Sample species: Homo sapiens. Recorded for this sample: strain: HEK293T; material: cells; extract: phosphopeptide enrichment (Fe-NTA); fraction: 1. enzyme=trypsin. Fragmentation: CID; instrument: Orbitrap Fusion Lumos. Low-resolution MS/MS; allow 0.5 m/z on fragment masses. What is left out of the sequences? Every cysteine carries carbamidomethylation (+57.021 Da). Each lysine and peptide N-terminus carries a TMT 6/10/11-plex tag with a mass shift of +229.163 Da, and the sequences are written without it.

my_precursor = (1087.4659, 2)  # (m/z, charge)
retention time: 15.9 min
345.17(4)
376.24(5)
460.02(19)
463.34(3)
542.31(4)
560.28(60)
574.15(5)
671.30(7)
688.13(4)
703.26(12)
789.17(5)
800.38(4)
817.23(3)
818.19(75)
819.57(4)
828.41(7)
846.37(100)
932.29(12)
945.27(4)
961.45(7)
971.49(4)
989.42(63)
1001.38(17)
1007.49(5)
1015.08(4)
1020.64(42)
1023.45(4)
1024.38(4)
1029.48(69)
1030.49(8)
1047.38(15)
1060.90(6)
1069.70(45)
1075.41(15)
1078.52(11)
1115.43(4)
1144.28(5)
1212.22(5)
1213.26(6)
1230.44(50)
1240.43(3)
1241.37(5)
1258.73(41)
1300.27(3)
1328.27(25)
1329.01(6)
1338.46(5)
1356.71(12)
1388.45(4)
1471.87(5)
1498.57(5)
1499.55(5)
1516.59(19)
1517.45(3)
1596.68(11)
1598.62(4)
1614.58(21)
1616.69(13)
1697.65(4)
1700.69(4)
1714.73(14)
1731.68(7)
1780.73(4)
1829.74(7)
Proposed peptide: DDNEDNS[Phospho]NDGTQPSK
Posterior probability: 0.99
Next best: none close
PTMs: phosphorylation on S7; Calculated mass: 2172.9214 Da; Error: -1.9 ppm; Intensity explained: 65%; Bonds covered: 12 of 14; Protein match: PHD finger protein 10 (PHF10, Q8WUB8); Location: 30-44; Organism: Homo sapiens; Neutral mass: 2172.917 Da
Annotated peaks:
345.17(4) b1
376.24(5) y1
460.02(19) b2
463.34(3) y2
542.31(4) y3-H2O
560.28(60) y3
574.15(5) b3
671.30(7) y4-NH3
688.13(4) n/a
703.26(12) b4
789.17(5) n/a
800.38(4) b5-H2O
817.23(3) n/a
818.19(75) b5
819.57(4) n/a
828.41(7) y6-H2O
846.37(100) y6
932.29(12) b6
945.27(4) n/a
961.45(7) y7
971.49(4) n/a
989.42(63) n/a
1001.38(17) b7-H3PO4
1007.49(5) n/a
1015.08(4) n/a
1020.64(42) n/a
1023.45(4) n/a
1024.38(4) n/a
1029.48(69) n/a
1030.49(8) n/a
1047.38(15) n/a
1060.90(6) n/a
1069.70(45) n/a
1075.41(15) y8
1078.52(11) precursor-H2O^2+
1115.43(4) b8-H3PO4
1144.28(5) n/a
1212.22(5) n/a
1213.26(6) b8
1230.44(50) b9-H3PO4
1240.43(3) n/a
1241.37(5) n/a
1258.73(41) y10-H3PO4
1300.27(3) n/a
1328.27(25) b9
1329.01(6) n/a
1338.46(5) y10-H2O
1356.71(12) y10
1388.45(4) b11-H3PO4
1471.87(5) n/a
1498.57(5) n/a
1499.55(5) n/a
1516.59(19) b12-H3PO4
1517.45(3) b12-H3PO4 13C
1596.68(11) b12-H2O
1598.62(4) n/a
1614.58(21) b12
1616.69(13) y13-H3PO4
1697.65(4) y13-NH3
1700.69(4) b14-H3PO4
1714.73(14) y13
1731.68(7) y14-H3PO4
1780.73(4) b14-H2O
1829.74(7) y14